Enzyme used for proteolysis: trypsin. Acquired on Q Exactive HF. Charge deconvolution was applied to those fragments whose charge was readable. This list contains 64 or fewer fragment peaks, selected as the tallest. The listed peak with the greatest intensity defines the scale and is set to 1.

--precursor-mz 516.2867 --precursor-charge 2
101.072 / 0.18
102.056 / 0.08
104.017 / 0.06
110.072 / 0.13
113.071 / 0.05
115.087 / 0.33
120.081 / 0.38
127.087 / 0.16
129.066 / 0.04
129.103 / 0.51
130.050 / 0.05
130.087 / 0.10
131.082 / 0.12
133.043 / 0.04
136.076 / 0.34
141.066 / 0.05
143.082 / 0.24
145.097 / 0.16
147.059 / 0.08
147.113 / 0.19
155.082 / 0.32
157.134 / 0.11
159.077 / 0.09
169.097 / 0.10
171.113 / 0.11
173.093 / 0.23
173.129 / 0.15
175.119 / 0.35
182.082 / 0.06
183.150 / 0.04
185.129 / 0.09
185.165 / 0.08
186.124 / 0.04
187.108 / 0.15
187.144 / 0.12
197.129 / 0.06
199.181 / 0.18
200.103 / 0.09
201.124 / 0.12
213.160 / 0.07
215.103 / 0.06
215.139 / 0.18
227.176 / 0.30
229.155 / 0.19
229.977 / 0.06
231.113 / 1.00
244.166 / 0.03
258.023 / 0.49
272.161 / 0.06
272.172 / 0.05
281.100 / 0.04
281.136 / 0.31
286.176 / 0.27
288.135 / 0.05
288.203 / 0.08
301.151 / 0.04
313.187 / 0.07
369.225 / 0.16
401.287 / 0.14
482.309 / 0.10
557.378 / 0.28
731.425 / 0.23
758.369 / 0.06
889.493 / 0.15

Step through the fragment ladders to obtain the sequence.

With m/z 516.2867 and charge 2+, the precursor has a neutral mass of 1030.559 Da.

y ladder, starting at 19.018 for water plus a proton, read from the C-terminus:
y1 175.119: +156.101 = R
y2 288.203: +113.084 = L/I
y3 401.287: +113.084 = L/I
y? 557.378: +156.091 = a gap that fits R, or G + V (order open)
y? 731.425: +174.047 = a gap consistent with S + S
y? 889.493: +158.068 = a gap that fits A + S, or G + T (order open)
MH+ minus the last y ion: 142.07 = a gap consistent with A + A

b ions: N-terminus first, starting mass one proton (1.007):
b2 143.082: +142.075 = a gap consistent with A + A
b3 200.103: +57.021 = G
b4 301.151: +101.048 = T

These steps get as far as <gap 142.075>GT<gap 174.047><gap 156.091>LLR, leaving the gaps open. Mass does not tell L from I, so L stands for either.

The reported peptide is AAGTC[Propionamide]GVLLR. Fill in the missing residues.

Gap 142.075 -> AA (142.074)
Gap 174.047 -> C[Propionamide] (174.046)
Gap 156.091 -> GV (156.090)
Total: 1030.559 Da calculated, 1030.559 Da from the precursor.

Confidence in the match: fairly high, 90%
Fragment assignments:
y1 175.119
y2 288.203
y3 401.287
y5 557.378
y6 731.425
y8 889.493
b2 143.082
b3 200.103
b4 301.151
a2 115.087